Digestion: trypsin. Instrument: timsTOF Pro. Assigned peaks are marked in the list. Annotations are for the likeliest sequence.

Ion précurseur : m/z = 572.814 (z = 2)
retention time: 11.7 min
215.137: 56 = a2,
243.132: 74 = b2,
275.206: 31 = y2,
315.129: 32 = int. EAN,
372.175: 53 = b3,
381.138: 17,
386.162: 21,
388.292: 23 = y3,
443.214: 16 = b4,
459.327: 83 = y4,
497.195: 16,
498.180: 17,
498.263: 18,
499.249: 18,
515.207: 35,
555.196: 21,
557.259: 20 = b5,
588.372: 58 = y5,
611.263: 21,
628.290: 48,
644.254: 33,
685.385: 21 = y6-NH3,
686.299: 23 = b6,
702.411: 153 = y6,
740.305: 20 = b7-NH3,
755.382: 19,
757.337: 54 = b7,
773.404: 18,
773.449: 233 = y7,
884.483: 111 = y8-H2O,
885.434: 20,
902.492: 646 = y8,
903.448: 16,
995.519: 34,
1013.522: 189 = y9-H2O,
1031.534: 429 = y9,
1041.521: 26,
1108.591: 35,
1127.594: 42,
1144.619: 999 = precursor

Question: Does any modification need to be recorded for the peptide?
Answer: None.

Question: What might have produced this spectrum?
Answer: {"IEEANEALKK": 0.99}

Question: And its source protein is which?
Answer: Small ribosomal subunit protein uS2 (rpsB, A5FJG9), residues 51 to 60.